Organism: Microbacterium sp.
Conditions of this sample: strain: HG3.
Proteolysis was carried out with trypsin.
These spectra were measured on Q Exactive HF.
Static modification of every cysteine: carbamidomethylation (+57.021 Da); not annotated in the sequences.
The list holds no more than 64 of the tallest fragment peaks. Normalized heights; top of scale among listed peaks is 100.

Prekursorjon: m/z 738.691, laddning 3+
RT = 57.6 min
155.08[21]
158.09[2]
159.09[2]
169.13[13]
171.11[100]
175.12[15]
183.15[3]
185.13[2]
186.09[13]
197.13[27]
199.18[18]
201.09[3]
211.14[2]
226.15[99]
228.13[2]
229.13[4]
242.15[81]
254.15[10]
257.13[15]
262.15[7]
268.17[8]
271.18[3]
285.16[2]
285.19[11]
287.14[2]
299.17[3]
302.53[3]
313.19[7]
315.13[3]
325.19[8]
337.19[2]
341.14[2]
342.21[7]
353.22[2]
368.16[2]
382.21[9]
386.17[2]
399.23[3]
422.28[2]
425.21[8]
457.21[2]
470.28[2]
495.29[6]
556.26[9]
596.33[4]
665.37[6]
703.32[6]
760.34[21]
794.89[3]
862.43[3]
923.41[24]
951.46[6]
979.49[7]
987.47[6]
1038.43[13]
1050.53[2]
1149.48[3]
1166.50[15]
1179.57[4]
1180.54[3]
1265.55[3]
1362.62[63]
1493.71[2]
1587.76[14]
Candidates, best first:
- GLAAGGAEPKPVQDYGFMYSR (confidence 0.99)
Calculated mass: 2213.0575 Da
Intensity explained: 79%
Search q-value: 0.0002
Observed mass: 2213.051 Da
Matched peaks:
m/z 175.12: y1
m/z 262.15: y2
m/z 425.21: y3
m/z 556.26: y4
m/z 703.32: y5
m/z 760.34: y6
m/z 923.41: y7
m/z 1038.43: y8
m/z 1166.50: y9
m/z 1265.55: y10
m/z 1362.62: y11
m/z 1587.76: y13
m/z 951.46: y17(2+)
m/z 171.11: b2
m/z 242.15: b3
m/z 313.19: b4
m/z 158.09: y1-17
m/z 1149.48: y9-17
m/z 1493.71: b16-18
m/z 285.19: a4
m/z 169.13: internal-PV-28
m/z 185.13: internal-LA
m/z 186.09: internal-AGG
m/z 197.13: internal-PV
m/z 201.09: internal-AE
m/z 226.15: internal-PK
m/z 228.13: internal-VQ
m/z 257.13: internal-AAGG
m/z 315.13: internal-GGAE
m/z 325.19: internal-PVQ
m/z 368.16: internal-YGF
m/z 422.28: internal-PKPV